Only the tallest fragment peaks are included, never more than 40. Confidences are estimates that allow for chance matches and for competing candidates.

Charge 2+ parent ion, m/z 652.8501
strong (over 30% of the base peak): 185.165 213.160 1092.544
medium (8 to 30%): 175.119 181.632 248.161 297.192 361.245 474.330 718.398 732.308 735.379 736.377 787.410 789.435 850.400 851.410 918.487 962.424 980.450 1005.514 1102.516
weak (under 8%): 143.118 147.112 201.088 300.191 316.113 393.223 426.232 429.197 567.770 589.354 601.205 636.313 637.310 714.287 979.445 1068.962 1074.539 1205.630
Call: VLSSEAEDLITK - 99%
Molecular formula: C56H97N13O22
Monoisotopic mass: 1303.6871 Da
Error: -1.1 ppm
Bonds covered: 11 of 11
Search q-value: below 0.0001
Precursor neutral mass: 1303.686 Da
Residues whose order the peaks leave open: none
Fragment ions: y1 147.112, a2 185.165, internal EA 201.088, b2 213.160, y2 248.161, b3 300.191, internal AED 316.113, y3 361.245, internal AEDL 429.197, y4 474.330, y5 589.354, y6 718.398, y7 789.435, y8 918.487, y9 1005.514, y10-18 1074.539, y10 1092.544, y11 1205.630

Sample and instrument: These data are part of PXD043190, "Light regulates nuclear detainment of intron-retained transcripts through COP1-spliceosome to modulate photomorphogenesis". The biological material was derived from Arabidopsis thaliana. Digestion of the proteins employed trypsin. Fragment spectra were generated by HCD and measured on Orbitrap Fusion.